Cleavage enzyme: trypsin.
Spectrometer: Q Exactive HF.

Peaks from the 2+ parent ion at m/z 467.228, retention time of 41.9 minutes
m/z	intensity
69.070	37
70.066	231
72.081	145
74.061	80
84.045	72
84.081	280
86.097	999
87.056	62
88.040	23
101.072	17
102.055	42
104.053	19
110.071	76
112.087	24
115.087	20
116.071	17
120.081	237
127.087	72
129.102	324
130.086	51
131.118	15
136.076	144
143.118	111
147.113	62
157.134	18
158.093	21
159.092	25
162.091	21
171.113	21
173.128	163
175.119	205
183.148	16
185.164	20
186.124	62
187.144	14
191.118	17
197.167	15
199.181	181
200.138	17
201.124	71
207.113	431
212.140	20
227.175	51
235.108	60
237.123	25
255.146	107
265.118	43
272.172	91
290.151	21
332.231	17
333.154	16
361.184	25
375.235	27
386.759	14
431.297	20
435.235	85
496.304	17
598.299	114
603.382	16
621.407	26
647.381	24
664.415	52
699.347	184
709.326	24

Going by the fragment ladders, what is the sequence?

For precursor m/z 467.228 and charge 2+: neutral mass 932.441 Da.

The y-ion series, read from the C-terminus, with a start of 19.018 (water plus a proton):
y1 175.119: +156.101 = R
y2 272.172: +97.053 = P
y3 435.235: +163.063 = Y
y4 598.299: +163.064 = Y
y5 699.347: +101.048 = T
Remaining mass between the last y ion and MH+: 234.10 = maybe A + Y, or F + S, or H + P; order not shown

Sequence with mass gaps: {234.10}TYYPR.

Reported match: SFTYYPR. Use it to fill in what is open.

234.10 Da is SF, whose residues add up to 234.100.
Peptide mass: 932.439 Da (calculated).

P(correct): 0.99
Fragment assignments:
* 70.066 = immonium P
* 74.061 = immonium T
* 112.087 = immonium R-NH3
* 120.081 = immonium F
* 136.076 = immonium Y
* 158.093 = y1-NH3+
* 175.119 = y1+
* 207.113 = a2+
* 235.108 = b2+
* 255.146 = y2-NH3+
* 272.172 = y2+
* 435.235 = y3+
* 598.299 = y4+
* 699.347 = y5+